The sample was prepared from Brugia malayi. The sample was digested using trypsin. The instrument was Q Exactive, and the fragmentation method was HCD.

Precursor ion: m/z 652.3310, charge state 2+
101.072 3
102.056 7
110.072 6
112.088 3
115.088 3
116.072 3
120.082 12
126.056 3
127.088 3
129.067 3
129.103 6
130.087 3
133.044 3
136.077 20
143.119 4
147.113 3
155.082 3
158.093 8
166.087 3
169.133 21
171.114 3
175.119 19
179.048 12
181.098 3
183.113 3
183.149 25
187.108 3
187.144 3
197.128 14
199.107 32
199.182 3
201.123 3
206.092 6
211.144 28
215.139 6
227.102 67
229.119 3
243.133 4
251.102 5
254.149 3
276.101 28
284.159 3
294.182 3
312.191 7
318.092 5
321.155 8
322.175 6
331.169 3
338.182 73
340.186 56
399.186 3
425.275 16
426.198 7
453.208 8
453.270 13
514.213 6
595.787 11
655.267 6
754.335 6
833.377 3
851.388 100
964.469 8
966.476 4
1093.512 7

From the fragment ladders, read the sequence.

The precursor m/z of 652.3310 at charge 2+ translates to a neutral mass of 1302.647 Da.

Beginning at water plus a proton (19.018), read the y ions from the C-terminus:
y1 175.119: +156.101 = R
y2 338.182: +163.063 = Y
y3 453.208: +115.026 = D
y5 655.267: +202.059 = maybe A + M, or D + S; order not shown
y6 754.335: +99.068 = V
y7 851.388: +97.053 = P
y8 964.469: +113.081 = L/I
y9 1093.512: +129.043 = E
From the last y ion up to MH+: 210.14 = maybe L/I + P; order not shown

Reading from the N-terminal end, the b series starts at a proton (1.007):
b2 211.144: +210.137 = maybe L/I + P; order not shown
b3 340.186: +129.042 = E
b4 453.270: +113.084 = L/I
b(n) 966.476: +513.206 = a gap, left open
What remains between the final b ion and the whole peptide (MH+, less water)? 319.17 = maybe R + Y; order not shown

Putting the steps together: [210.137 Da]ELPV[202.059 Da]DYR. This is not a full sequence. Mass does not tell L from I, so L stands for either.

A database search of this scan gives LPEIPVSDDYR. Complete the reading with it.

LP accounts for the 210.137 gap (calc. 210.137).
SD accounts for the 202.059 gap (calc. 202.059).
Calculated mass 1302.646 Da; observed 1302.647 Da.

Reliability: 99%
Annotated peaks: 175.12 (y1); 338.18 (y2); 453.21 (y3); 655.27 (y5); 754.34 (y6); 851.39 (y7); 426.20 (y7^2); 964.47 (y8); 1093.51 (y9); 595.79 (y10^2); 211.14 (b2); 340.19 (b3); 453.27 (b4); 966.48 (b9); 158.09 (y1-17); 321.16 (y2-17); 833.38 (y7-18); 322.18 (b3-18); 183.15 (a2); 312.19 (a3); 425.28 (a4); 169.13 (PV-28 internal); 187.11 (VS internal); 197.13 (PV internal); 199.11 (PE-28 internal); 215.14 (EI-28 internal); 227.10 (PE internal); 243.13 (EI internal); 284.16 (PVS internal); 318.09 (SDD internal); 399.19 (PVSD internal); 514.21 (PVSDD internal); 102.06 (E immonium); 112.09 (R-17 immonium); 136.08 (Y immonium)